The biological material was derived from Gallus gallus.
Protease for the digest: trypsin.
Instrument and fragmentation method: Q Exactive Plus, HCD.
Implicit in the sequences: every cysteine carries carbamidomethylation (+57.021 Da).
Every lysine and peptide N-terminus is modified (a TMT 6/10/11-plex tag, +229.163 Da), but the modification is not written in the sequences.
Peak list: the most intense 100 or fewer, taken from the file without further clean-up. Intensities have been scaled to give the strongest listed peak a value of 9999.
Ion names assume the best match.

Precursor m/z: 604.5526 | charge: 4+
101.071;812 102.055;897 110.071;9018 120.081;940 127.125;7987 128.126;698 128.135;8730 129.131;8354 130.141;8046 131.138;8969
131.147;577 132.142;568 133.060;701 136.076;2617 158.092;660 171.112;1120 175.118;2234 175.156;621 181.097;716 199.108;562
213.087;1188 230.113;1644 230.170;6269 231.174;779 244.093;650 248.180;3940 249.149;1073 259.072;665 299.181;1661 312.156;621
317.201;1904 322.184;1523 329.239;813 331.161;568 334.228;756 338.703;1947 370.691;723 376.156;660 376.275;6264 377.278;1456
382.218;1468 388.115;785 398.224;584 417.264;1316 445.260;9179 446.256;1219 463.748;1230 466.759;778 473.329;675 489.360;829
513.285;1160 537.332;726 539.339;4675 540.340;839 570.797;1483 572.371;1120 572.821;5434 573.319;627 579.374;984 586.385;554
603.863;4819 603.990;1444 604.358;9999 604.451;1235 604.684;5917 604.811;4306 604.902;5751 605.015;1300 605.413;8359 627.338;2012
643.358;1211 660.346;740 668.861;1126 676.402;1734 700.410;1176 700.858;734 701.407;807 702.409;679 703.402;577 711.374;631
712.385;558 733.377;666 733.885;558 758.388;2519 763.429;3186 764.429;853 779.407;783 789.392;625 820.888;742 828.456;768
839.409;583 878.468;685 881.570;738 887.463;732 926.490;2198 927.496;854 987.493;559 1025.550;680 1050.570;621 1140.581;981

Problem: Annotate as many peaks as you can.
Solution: 376.275 is y1, 539.339 is y2, 676.402 is y3, 338.703 is y3^2, 763.429 is y4, 382.218 is y4^2, 926.490 is y5, 463.748 is y5^2, 1025.550 is y6, 513.285 is y6^2, 1140.581 is y7, 570.797 is y7^2, 627.338 is y8^2, 700.858 is y9^2, 317.201 is b1, 445.260 is b2, 643.358 is b4, 758.388 is b5, 668.861 is y9-64^2, 820.888 is y11-17^2, 417.264 is a2, 171.112 is internal-PT-28, 181.097 is internal-PT-18, 199.108 is internal-PT, 244.093 is internal-DQ, 376.156 is internal-M(ox)LD, 101.071 is imm(Q), 102.055 is imm(E), 110.071 is imm(H), 136.076 is imm(Y), 230.170 is tag ion, 127.125 is reporter, 128.126 is reporter, 128.135 is reporter, 129.131 is reporter, 130.141 is reporter, 131.138 is reporter, 131.147 is reporter, 132.142 is reporter+i, 231.174 is tag ion+i, 377.278 is y1+i, 540.340 is y2+i, 764.429 is y4+i, 927.496 is y5+i

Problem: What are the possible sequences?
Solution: SQPTDQEM(ox)LDVYSHYK
How sure: almost certain, 99%
Also possible: nothing close

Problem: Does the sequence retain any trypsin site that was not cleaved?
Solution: No missed sites.

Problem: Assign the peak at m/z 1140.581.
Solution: The m/z 1140.581 peak is y7, meaning the last 7 residues (DVYSHYK), charge 1+.

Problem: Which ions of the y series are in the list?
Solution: y1, y2, y3, y4, y5, y6, y7, y8 and y9.